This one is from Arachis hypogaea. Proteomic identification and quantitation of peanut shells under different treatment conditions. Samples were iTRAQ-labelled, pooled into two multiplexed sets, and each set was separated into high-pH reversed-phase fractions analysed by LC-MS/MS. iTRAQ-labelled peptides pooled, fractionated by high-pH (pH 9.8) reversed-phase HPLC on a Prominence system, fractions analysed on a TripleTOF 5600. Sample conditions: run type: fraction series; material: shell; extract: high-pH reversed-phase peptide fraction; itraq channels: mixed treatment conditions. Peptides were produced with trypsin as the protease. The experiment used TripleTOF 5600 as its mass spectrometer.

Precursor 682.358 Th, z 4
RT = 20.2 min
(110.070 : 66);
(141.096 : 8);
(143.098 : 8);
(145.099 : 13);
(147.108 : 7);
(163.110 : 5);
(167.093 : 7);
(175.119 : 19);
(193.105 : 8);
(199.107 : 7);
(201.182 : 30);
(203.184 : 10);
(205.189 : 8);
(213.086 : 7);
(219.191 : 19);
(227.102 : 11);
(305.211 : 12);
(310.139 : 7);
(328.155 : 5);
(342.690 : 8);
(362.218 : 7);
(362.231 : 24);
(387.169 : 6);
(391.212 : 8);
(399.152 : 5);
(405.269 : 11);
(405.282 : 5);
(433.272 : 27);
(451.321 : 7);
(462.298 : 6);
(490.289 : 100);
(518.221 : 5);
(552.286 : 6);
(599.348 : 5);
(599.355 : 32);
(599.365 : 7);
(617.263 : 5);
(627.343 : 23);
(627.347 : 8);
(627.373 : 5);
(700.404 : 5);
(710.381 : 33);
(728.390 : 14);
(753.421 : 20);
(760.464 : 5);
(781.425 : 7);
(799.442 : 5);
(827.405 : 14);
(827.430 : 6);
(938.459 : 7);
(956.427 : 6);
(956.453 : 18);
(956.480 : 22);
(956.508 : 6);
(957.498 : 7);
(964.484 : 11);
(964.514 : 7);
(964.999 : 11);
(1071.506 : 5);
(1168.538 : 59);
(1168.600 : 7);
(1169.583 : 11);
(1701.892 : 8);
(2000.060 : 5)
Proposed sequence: [iTRAQ8plex]-GAGHTAPETK[iTRAQ8plex]PDEGFAMFVR
Assignment confidence: 0.99
Modifications: an iTRAQ 8-plex tag on the N-terminus and an iTRAQ 8-plex tag on K10
Monoisotopic mass: 2725.4107 Da
Intensity explained: 60%
Cleavages seen: 13 of 19
Source protein: Serine carboxypeptidase-like (Ahy_A02g007121, A0A445EBI8)
Location: 443-462
Fragment annotation: 175.119 (y1+), 552.286 (y4+), 827.430 (y7+), 956.453 (y8+), 1071.506 (y9+), 1168.538 (y10+), 1701.892 (y12+), 964.484 (y14++), 362.231 (b1+), 433.272 (b2+), 490.289 (b3+), 627.347 (b4+), 728.390 (b5+), 799.442 (b6+), 938.459 (y8-H2O+), 710.381 (b5-H2O+), 781.425 (b6-H2O+), 391.212 (b6-H2O++), 405.282 (a2+), 462.298 (a3+), 599.355 (a4+), 700.404 (a5+), 199.107 (PE-CO internal), 213.086 (PD internal), 227.102 (PE internal), 110.070 (imm H), 305.211 (intact tag)